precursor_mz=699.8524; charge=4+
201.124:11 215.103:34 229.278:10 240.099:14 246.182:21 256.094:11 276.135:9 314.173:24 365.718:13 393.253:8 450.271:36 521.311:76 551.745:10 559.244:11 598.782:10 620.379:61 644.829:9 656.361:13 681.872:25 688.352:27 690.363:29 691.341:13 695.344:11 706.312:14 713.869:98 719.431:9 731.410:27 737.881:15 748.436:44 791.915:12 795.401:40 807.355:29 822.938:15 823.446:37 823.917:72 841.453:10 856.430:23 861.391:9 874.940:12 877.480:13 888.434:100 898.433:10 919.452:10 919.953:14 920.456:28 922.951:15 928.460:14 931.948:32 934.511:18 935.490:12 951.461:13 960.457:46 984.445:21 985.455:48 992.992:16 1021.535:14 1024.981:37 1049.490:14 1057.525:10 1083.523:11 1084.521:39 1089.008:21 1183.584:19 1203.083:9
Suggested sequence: M(+15.99)EVQRRPWLVDYGESGEQVAGFVK
Est. probability: 0.99
Mods: oxidation on M1 | Chemical formula: C124H190N34O38S | Monoisotopic mass: 2795.3701 Da | Error: +3.7 ppm | Matched intensity: 56% | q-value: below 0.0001 | From protein: Lysosomal protective protein (Ctsa, P16675) | Neutral mass: 2795.380 Da | Order not shown by the fragments: M1-V10, V23-K24
What each peak is: 215.103 int VD, 246.182 y2, 276.135 int AGF, 393.253 y3, 450.271 y4, 521.311 y5, 620.379 y6, 656.361 b10(2+), 695.344 prec-H2O(4+), 713.869 b11(2+), 731.410 y7-NH3, 748.436 y7, 795.401 b12(2+), 823.917 b13(2+), 877.480 y8, 888.434 b14(2+), 922.951 b15-H2O(2+), 931.948 b15(2+), 934.511 y9, 951.461 b16-H2O(2+), 960.457 b16(2+), 1021.535 y10, 1024.981 b17(2+), 1089.008 b18(2+)
Apparently also in the isolation window: GFFELTFSHC(+57.02)R [z=2] - 559.244 y4, 706.312 y5, 807.355 y6, 1049.490 y8

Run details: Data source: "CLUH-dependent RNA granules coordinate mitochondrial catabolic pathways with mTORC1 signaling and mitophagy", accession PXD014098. Sample organism: Mus musculus. Recorded for this sample: material: primary hepatocytes; genotype: liver-specific Cluh knockout. Proteolysis: trypsin. Fragmentation: HCD; instrument: Q Exactive.